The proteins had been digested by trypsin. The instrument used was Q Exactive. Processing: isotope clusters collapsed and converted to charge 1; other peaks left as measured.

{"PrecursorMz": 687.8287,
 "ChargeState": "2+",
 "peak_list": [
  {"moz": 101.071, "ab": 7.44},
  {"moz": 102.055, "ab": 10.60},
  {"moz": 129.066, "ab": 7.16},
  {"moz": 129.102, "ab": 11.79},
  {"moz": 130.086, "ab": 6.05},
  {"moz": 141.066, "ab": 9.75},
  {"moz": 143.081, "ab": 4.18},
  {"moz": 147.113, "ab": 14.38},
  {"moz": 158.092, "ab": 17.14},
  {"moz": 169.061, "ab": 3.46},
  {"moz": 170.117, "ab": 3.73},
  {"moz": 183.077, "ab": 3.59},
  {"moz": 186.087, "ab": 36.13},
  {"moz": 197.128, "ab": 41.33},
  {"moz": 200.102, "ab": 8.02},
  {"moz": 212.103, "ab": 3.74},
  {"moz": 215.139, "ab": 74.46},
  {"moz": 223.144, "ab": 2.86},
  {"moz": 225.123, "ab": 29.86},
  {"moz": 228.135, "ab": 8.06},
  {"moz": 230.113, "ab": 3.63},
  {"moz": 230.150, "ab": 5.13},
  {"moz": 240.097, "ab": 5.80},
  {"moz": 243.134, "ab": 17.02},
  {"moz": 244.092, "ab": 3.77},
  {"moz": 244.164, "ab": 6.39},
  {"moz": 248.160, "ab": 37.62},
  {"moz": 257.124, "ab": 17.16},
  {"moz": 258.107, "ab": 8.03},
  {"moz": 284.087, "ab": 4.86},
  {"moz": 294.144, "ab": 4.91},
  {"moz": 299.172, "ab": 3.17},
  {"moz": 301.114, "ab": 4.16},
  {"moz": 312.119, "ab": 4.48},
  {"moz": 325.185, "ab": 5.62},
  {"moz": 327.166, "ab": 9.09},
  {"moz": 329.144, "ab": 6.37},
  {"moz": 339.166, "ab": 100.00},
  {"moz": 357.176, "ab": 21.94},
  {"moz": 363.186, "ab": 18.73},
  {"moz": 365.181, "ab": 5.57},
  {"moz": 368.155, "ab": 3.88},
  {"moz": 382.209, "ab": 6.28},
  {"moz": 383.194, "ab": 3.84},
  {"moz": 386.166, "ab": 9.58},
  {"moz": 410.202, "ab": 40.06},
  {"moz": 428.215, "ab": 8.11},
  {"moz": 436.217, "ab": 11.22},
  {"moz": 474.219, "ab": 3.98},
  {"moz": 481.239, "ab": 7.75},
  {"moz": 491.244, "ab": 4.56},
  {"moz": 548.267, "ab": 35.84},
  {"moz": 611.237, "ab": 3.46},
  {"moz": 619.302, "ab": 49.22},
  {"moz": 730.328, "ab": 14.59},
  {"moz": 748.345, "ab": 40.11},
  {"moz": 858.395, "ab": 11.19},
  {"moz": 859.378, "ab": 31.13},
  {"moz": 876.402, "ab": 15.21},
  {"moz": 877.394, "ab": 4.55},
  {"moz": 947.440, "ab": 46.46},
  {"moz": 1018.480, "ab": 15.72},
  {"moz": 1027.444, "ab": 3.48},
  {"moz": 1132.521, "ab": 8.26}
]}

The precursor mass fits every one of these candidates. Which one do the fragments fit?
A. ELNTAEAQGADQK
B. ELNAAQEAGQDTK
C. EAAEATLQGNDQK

Option B.

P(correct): 0.99
Peak labels: immonium Q at 101.071, a1 at 102.055, int. AG at 129.066, y1-H2O at 129.102, y1-NH3 at 130.086, int. AA at 143.081, y1 at 147.113, int. NA-CO at 158.092, int. NA at 186.087, int. AQ at 200.102, a2 at 215.139, b2-H2O at 225.123, int. LN at 228.135, int. QE-CO at 230.113, y2-H2O at 230.150, int. QE-H2O at 240.097, b2 at 243.134, int. QD at 244.092, y2 at 248.160, int. NAA at 257.124, int. QE at 258.107, int. LNA at 299.172, int. GQD at 301.114, int. AQE at 329.144, b3-H2O at 339.166, b3 at 357.176, y3 at 363.186, int. QEAG at 386.166, b4-H2O at 410.202, b4 at 428.215, y9²⁺ at 474.219, b5-H2O at 481.239, y4 at 491.244, y5 at 548.267, y6 at 619.302, y7-H2O at 730.328, y7 at 748.345, y8-H2O at 858.395, y8-NH3 at 859.378, y8 at 876.402, y9 at 947.440, y10 at 1018.480, y11 at 1132.521